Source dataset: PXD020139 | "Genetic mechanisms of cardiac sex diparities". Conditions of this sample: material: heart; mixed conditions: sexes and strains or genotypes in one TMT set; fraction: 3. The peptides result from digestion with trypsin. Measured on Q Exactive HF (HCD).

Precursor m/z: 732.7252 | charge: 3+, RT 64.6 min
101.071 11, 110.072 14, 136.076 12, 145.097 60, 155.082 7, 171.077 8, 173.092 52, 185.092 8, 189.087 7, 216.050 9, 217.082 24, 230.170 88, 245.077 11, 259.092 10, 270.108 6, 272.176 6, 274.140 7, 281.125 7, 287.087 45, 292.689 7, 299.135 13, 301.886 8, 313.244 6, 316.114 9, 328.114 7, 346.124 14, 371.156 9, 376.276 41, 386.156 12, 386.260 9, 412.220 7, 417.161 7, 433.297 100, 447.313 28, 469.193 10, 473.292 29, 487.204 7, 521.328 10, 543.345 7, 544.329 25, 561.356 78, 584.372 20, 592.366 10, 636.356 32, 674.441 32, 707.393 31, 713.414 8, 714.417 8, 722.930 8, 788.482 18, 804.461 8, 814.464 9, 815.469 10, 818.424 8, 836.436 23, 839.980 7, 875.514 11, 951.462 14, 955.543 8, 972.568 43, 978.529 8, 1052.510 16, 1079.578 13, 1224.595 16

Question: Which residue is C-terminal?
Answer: That is lysine (K).

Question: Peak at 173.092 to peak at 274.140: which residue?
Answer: Here the gap is 101.048, a match for threonine (T) with its residue mass of 101.048.

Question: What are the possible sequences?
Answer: TATDEAYK[TMT6plex]DPSNLQGK[TMT6plex]
Probability: 0.99

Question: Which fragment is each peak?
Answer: {"y2": 433.30, "intact tag": 230.17, "y3": 561.36, "a2": 145.10, "b2": 173.09, "y7": 972.57, "y1": 376.28, "internal YK[TMT6plex]D": 636.36, "y4": 674.44, "internal AYK[TMT6plex]D": 707.39, "internal K[TMT6plex]D": 473.29, "y3-NH3": 544.33, "internal TD": 217.08, "y5": 788.48, "b9": 1224.60, "internal TDE": 346.12, "internal PSN": 299.14, "immonium Y": 136.08, "immonium Q": 101.07, "internal DE": 245.08, "y6": 875.51, "internal YK[TMT6plex]": 521.33, "internal AYK[TMT6plex]": 592.37, "b4-H2O": 371.16, "internal DEA": 316.11, "y9-NH3²⁺": 714.42, "y7-NH3": 955.54, "y9²⁺": 722.93, "y10²⁺": 804.46, "internal PS": 185.09, "internal TDE-H2O": 328.11, "internal TD-CO": 189.09, "internal ATDE": 417.16, "b2-H2O": 155.08, "y11²⁺": 839.98, "internal PSN-H2O": 281.13, "y3-H2O": 543.35, "internal PSNL": 412.22, "b3": 274.14}

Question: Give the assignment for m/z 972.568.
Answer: Peak m/z 972.568 -> y7: the last 7 residues (PSNLQGK), charge 1+.

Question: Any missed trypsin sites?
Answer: 1, located after K8.

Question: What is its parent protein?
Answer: Spectrin alpha chain, non-erythrocytic 1 (Sptan1, P16546), residues 595 to 610.